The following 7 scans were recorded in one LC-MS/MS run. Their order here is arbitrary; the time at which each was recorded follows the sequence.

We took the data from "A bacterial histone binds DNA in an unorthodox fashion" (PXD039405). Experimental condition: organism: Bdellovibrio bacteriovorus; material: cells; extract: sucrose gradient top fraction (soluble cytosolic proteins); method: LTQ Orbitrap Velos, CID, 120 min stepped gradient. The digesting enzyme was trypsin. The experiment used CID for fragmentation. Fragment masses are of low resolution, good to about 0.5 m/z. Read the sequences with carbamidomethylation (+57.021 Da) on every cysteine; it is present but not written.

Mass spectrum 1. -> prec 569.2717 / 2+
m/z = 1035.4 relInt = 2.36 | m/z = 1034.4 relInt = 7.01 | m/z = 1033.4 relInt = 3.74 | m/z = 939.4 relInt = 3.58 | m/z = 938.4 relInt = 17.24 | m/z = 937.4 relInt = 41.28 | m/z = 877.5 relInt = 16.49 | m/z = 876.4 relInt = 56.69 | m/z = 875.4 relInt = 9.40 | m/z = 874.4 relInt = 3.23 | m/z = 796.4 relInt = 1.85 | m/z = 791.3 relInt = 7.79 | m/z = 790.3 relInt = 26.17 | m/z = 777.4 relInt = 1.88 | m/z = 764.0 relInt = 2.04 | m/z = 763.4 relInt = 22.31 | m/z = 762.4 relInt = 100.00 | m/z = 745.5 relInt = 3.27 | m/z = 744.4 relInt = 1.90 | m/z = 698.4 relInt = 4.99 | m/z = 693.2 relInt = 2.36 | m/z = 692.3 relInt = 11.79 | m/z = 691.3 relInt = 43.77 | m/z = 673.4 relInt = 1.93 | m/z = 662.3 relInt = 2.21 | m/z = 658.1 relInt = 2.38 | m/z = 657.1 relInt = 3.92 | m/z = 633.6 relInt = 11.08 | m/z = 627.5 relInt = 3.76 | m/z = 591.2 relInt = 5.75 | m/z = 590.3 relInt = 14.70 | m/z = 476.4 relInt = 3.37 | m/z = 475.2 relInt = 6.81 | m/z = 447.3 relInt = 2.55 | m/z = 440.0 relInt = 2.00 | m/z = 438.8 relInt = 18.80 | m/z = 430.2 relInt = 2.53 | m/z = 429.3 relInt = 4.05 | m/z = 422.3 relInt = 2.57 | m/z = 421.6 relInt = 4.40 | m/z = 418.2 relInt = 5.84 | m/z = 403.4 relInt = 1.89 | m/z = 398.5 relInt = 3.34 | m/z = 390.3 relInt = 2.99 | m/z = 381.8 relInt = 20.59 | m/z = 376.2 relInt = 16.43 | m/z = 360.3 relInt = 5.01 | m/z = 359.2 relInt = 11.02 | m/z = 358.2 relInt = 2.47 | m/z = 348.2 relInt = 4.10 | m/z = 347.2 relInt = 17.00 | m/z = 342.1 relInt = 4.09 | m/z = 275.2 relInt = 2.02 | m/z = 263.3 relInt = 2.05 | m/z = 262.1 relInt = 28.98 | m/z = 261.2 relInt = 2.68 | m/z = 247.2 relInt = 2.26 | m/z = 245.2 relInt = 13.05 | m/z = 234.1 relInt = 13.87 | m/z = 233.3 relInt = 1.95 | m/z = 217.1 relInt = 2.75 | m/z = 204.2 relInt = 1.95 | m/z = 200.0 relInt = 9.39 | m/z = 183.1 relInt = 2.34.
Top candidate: NFNPM[+15.9949]AATAGK [0.90]
Ions assigned: y8+ 762.4, y9+ 876.4, b6+ 691.3, b2+ 262.1, y8+ 13C 763.4, y8++ 381.8, y9++ 438.8, y9+ 13C 877.5, b3+ or y4+ 376.2, a2+ 234.1, b2-NH3+ 245.2, b6+ 13C 692.3, b3-NH3+ or y4-NH3+ 359.2, y5-H2O+ 429.3, y5+ 447.3, y3+ 275.2, y2+ 204.2
Elution time: 47.0 minutes

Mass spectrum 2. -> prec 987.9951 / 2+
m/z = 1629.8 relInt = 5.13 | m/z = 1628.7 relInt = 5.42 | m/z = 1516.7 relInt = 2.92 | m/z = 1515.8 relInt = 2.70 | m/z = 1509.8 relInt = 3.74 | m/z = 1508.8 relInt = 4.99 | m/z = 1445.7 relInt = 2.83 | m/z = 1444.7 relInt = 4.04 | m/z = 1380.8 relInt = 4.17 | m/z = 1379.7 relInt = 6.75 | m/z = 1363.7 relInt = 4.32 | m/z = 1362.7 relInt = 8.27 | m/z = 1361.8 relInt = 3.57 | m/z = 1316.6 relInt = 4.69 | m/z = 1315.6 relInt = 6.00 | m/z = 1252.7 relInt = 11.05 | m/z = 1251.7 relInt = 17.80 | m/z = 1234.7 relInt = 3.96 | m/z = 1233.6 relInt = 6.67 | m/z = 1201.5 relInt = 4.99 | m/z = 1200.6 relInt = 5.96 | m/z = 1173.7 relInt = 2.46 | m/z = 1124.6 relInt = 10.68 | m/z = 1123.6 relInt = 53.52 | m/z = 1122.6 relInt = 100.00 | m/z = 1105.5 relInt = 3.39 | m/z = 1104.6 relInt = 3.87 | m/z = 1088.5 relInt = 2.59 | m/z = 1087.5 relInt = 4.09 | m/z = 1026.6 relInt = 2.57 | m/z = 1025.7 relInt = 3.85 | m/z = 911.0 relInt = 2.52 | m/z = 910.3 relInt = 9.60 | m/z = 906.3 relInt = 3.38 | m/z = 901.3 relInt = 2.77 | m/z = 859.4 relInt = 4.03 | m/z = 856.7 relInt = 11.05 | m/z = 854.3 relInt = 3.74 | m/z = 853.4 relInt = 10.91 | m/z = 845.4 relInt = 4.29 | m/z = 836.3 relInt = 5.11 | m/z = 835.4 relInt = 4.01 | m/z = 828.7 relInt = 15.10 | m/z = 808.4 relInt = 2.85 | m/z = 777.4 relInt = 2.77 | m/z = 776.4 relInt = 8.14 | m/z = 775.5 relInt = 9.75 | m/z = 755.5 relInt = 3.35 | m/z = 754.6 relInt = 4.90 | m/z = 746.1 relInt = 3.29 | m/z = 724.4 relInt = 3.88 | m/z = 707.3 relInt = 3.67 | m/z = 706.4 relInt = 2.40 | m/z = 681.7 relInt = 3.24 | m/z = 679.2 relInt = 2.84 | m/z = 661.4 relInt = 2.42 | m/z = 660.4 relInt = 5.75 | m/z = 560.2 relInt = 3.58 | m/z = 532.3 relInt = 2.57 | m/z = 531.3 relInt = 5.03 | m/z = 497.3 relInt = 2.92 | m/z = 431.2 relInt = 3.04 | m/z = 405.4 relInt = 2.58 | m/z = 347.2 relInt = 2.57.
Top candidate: VGYFEQEPHLDEALTVK [0.99]
Ions assigned: y10+ 1122.6, y10+ 13C 1123.6, y11+ 1251.7, y14++ 828.7, y11+ 13C 1252.7, b7+ 853.4, y7+ 775.5, y15++ 910.3, y12-NH3+ 1362.7, y12+ 1379.7, y11-H2O+ 1233.6, b11+ 1315.6, b10+ 1200.6, y6+ 660.4, b14+ 1628.7, b14+ 13C 1629.8, b7-NH3+ 836.3, y5+ 531.3, b10+ 13C 1201.5, y13+ 1508.8, b11+ 13C 1316.6, y12-NH3+ 13C 1363.7, y12+ 13C 1380.8, b9+ 1087.5, b12+ 1444.7, b7-H2O+ 835.4, b6+ 724.4, y10-H2O+ 1104.6, y9+ 1025.7, y13+ 13C 1509.8, b7+ 13C 854.3, b6-NH3+ 707.3, y12-H2O+ 1361.8, b13+ 13C 1516.7, b12+ 13C 1445.7, b13+ 1515.8, b9+ 13C 1088.5, y9+ 13C 1026.6, y3+ 347.2, y6+ 13C 661.4, b6-H2O+ 706.4
Elution time: 110.4 minutes

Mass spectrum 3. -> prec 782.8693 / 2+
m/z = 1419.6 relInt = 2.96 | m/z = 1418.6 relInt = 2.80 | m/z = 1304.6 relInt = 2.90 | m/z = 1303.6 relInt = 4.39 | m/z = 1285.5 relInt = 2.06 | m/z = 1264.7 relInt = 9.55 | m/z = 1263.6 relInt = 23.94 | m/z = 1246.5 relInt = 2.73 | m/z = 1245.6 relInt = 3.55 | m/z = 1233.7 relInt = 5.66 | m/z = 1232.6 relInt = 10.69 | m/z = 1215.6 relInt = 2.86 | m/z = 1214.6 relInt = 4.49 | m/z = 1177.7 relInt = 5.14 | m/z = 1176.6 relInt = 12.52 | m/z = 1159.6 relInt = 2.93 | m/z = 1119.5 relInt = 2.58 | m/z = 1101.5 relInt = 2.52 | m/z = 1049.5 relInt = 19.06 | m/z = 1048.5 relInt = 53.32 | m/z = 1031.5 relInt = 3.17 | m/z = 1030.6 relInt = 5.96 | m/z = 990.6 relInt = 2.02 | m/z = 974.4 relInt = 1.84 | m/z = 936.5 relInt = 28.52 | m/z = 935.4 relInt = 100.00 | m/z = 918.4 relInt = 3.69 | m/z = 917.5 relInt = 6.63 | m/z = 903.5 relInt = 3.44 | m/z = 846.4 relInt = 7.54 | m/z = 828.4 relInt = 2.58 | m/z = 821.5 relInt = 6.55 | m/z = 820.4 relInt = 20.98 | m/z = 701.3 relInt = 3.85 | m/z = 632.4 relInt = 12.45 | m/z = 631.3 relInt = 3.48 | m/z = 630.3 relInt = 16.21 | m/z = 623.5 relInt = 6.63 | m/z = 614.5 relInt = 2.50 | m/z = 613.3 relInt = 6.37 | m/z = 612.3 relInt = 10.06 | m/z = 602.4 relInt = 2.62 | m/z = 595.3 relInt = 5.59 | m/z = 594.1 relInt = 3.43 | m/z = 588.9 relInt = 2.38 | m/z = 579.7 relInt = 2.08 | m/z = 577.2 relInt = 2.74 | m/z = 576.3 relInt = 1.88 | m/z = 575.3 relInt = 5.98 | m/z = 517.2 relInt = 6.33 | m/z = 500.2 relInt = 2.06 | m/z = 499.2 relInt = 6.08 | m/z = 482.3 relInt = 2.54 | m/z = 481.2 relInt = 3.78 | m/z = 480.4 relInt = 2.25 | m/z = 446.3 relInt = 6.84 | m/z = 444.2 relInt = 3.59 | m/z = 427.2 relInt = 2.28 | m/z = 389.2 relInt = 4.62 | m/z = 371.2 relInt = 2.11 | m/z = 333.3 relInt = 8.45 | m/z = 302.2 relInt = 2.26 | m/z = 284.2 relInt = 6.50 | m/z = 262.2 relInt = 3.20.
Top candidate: DSVSQIDTGSEIADK [0.98]
Ions assigned: y9+ 935.4, y10+ 1048.5, y9+ 13C 936.5, y12+ 1263.6, y8+ 820.4, y10+ 13C 1049.5, b6+ 630.3, y11+ 1176.6, y12++ 632.4, b12+ 1232.6, b6-H2O+ 612.3, y12+ 13C 1264.7, y3+ 333.3, b8+ 846.4, y4+ 446.3, y9-H2O+ 917.5, y8+ 13C 821.5, b3-H2O+ 284.2, b5+ 517.2, b5-H2O+ 499.2, y5+ 575.3, y10-H2O+ 1030.6, b12+ 13C 1233.7, y11+ 13C 1177.7, b4+ 389.2, b12-H2O+ 1214.6, b13+ 1303.6, y7-H2O+ 701.3, y12-H2O+ 1245.6, b6+ 13C 631.3, b9+ 903.5, y2+ 262.2, b14+ 13C 1419.6, y11-NH3+ 1159.6, b13+ 13C 1304.6, b14+ 1418.6, a6+ 602.4, b8-H2O+ 828.4, b11+ 1119.5, b11-H2O+ 1101.5, y11++ 588.9, b3+ 302.2, b4-H2O+ 371.2, b10+ 990.6, y5+ 13C 576.3
Elution time: 80.6 minutes

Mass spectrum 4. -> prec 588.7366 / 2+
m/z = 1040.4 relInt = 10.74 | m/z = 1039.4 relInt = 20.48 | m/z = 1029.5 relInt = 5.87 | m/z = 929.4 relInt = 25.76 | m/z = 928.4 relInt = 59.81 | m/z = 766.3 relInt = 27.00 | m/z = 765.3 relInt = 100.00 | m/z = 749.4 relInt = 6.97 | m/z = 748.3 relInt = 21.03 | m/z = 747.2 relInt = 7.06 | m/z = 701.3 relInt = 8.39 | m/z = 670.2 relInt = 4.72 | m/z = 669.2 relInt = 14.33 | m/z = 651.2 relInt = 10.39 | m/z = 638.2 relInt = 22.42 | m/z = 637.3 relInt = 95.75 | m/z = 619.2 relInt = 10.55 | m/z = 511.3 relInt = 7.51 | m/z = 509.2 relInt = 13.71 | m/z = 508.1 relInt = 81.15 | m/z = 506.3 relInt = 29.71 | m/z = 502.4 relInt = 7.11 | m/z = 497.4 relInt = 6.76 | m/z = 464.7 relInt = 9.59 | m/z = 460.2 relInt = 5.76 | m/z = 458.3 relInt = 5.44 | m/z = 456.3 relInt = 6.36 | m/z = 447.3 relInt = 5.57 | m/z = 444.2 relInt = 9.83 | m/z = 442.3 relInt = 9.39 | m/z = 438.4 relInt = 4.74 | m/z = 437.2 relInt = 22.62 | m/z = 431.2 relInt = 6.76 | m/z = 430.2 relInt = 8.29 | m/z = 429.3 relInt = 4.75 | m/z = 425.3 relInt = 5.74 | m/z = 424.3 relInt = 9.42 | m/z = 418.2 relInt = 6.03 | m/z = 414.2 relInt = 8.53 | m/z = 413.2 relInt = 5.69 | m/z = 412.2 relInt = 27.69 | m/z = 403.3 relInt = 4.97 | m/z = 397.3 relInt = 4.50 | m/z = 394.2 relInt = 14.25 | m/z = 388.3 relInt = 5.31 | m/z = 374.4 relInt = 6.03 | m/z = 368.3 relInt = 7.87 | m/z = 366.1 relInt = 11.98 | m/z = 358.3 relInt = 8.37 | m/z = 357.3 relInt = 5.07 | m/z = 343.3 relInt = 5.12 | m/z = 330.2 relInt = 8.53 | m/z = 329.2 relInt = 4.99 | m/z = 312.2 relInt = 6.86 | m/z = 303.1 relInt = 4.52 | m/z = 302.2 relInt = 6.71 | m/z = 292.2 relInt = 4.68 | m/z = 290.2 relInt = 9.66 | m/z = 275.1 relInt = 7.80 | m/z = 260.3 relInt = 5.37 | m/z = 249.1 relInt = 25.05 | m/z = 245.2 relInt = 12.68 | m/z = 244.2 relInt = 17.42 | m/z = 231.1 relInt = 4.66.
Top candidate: M[+15.9949]TYQEAM[+15.9949]DR [0.99]
Ions assigned: y6+ 765.3, y5+ 637.3, y4+ 508.1, y7+ 928.4, y8-H2O++ 506.3, b3+ 412.2, y6+ 13C 766.3, y7+ 13C 929.4, b2+ 249.1, y3+ 437.2, y5+ 13C 638.2, y6-NH3+ 748.3, b5+ 669.2, b3-H2O+ 394.2, y4+ 13C 509.2, y5-H2O+ 619.2, b5-H2O+ 651.2, y2+ 290.2, y7++ 464.7, y6-H2O+ 747.2, y6-NH3+ 13C 749.4, y8+ 1029.5, b3+ 13C 413.2, y3+ 13C 438.4, b5+ 13C 670.2, b2-H2O+ 231.1
Elution time: 31.3 minutes

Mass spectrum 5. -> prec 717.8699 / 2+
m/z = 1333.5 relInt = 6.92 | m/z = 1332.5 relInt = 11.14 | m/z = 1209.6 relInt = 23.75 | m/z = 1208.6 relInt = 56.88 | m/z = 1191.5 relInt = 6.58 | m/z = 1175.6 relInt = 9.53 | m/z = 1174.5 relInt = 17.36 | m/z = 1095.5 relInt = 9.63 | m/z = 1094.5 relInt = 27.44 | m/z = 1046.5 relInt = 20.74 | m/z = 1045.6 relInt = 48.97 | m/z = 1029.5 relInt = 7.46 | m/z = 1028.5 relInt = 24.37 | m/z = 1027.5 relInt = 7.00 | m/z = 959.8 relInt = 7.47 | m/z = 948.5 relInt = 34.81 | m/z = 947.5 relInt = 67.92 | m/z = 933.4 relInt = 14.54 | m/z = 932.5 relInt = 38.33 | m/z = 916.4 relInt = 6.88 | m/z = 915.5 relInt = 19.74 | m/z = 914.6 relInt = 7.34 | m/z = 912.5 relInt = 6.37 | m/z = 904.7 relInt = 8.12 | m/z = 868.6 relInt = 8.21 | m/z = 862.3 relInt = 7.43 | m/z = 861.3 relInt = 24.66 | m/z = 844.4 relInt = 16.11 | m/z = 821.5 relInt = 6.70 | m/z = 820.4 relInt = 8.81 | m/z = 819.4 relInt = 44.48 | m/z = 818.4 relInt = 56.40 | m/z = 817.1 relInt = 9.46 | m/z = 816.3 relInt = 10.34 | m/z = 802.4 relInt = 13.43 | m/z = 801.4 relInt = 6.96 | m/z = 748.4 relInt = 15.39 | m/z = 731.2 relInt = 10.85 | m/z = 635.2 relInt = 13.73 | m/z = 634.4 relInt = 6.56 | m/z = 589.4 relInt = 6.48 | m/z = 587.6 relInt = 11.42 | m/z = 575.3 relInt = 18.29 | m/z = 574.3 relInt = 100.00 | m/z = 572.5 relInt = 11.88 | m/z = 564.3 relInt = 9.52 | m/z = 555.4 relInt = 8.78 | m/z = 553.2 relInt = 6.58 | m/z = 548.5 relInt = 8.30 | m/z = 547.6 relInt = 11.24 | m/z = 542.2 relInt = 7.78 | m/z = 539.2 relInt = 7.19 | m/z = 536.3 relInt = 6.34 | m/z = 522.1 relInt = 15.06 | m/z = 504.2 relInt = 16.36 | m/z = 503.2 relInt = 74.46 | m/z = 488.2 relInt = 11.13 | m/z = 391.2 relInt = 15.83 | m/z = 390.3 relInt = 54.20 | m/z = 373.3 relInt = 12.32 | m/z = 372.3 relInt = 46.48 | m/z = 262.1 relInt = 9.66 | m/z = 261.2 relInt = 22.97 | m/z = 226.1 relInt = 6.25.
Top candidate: LLNM[+15.9949]EMLAIENK [0.99]
Ions assigned: y5+ 574.3, y4+ 503.2, y8+ 947.5, y10+ 1208.6, y7+ 818.4, y3+ 390.3, b9+ 1045.6, b8+ 932.5, y8+ 13C 948.5, y9+ 1094.5, b7+ 861.3, b9-NH3+ 1028.5, y10+ 13C 1209.6, y2+ 261.2, b9+ 13C 1046.5, b8-NH3+ 915.5, y5+ 13C 575.3, b10+ 1174.5, y4+ 13C 504.2, b7-NH3+ 844.4, y3+ 13C 391.2, b6+ 748.4, b8+ 13C 933.4, b4+ 488.2, b6-NH3+ 731.2, y9+ 13C 1095.5, b10+ 13C 1175.6, b9-NH3+ 13C 1029.5, b7+ 13C 862.3, b8-H2O+ 914.6, b9-H2O+ 1027.5, y7-NH3+ 801.4, b8-NH3+ 13C 916.4, y10-NH3+ 1191.5, a5+ 589.4
Elution time: 104.6 minutes

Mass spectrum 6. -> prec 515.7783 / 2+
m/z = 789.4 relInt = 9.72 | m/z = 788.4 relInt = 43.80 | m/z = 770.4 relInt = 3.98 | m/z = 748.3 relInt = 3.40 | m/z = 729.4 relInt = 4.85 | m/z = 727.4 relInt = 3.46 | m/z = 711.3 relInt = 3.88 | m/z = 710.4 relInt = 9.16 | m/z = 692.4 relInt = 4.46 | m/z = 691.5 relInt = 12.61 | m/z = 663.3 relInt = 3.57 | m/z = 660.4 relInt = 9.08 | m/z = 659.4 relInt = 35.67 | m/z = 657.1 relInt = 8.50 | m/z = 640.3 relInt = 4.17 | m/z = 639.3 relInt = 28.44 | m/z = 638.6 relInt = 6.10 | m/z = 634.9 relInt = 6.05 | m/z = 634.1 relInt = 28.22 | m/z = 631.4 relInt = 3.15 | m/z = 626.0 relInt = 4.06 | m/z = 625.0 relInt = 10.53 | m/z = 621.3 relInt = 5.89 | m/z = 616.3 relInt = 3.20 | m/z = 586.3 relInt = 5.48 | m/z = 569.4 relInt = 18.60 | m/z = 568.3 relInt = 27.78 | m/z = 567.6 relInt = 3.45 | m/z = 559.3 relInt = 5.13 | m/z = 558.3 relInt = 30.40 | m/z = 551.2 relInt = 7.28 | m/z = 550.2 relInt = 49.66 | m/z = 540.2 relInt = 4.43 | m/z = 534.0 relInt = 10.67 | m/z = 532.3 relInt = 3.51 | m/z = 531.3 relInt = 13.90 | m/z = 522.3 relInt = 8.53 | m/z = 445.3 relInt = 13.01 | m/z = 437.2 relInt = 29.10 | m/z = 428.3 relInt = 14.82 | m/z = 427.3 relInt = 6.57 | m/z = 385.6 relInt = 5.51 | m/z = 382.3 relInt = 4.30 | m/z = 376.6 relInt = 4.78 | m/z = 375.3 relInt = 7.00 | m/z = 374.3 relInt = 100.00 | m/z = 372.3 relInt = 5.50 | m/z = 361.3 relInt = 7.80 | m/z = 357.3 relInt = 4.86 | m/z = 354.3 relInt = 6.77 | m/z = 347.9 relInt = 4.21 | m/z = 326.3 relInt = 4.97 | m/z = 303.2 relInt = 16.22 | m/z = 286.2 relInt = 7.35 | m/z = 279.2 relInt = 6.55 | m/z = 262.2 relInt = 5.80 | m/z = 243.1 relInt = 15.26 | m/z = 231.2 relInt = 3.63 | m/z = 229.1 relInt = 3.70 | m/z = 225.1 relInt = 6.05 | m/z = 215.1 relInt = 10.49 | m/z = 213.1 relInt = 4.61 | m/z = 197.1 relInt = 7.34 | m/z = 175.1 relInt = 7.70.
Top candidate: EIETLAAQR [0.99]
Ions assigned: y3+ 374.3, y7+ 788.4, y6+ 659.4, y5+ 558.3, b6-H2O+ 639.3, b5-H2O+ 568.3, y2+ 303.2, b2+ 243.1, y4-NH3+ 428.3, y4+ 445.3, a2+ 215.1, y7+ 13C 789.4, b7-H2O+ 710.4, y6+ 13C 660.4, y1+ 175.1, y2-NH3+ 286.2, y3+ 13C 375.3, y4-H2O+ 427.3, b2-H2O+ 225.1, b3+ 372.3, b5+ 586.3, y5+ 13C 559.3, b6-H2O+ 13C 640.3, y7-H2O+ 770.4, b7-H2O+ 13C 711.3
Elution time: 56.1 minutes

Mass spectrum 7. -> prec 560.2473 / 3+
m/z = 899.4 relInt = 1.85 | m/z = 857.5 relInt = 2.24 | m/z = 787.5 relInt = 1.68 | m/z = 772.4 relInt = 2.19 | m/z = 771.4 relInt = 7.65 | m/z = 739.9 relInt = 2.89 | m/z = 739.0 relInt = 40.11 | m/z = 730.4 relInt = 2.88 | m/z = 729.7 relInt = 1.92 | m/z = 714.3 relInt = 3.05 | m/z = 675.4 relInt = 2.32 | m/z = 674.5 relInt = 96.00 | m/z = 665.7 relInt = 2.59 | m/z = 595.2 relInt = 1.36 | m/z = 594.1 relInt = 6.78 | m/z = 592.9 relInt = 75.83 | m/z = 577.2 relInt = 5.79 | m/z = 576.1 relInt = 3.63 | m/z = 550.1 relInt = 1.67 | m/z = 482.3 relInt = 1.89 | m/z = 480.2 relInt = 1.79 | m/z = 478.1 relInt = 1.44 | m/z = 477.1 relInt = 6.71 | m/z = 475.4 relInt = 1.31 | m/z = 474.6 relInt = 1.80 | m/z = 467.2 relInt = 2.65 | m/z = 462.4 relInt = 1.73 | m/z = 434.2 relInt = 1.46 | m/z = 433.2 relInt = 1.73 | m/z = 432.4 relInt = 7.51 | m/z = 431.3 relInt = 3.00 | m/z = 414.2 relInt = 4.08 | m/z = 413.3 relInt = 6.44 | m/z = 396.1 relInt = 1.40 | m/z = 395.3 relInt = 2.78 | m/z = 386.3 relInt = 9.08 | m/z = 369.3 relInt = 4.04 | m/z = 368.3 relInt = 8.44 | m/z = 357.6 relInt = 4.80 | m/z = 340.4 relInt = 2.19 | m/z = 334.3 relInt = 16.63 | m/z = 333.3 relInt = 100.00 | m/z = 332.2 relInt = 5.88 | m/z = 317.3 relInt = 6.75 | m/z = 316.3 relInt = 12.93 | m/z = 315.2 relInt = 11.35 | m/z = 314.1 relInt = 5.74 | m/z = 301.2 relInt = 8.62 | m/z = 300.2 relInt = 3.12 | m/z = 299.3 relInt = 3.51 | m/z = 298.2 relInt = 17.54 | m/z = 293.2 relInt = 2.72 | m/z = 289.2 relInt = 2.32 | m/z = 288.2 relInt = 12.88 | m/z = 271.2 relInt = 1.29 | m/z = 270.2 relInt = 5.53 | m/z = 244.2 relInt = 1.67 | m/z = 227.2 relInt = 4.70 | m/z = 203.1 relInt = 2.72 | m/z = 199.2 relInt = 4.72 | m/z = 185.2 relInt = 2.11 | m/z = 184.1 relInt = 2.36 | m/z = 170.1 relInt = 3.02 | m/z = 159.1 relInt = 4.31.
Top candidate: DSEYVSVQGHDETGR [0.99]
Ions assigned: y3+ 333.3, y12++ 674.5, y11++ 592.9, y13++ 739.0, y3-NH3+ 316.3, y3-H2O+ 315.2, y7++ 386.3, y7+ 771.4, b3+ 332.2, b3-H2O+ 314.1, y6+ 714.3, b2+ 203.1, a4+ 467.2, y7+ 13C 772.4, y8+ 899.4
Elution time: 53.9 minutes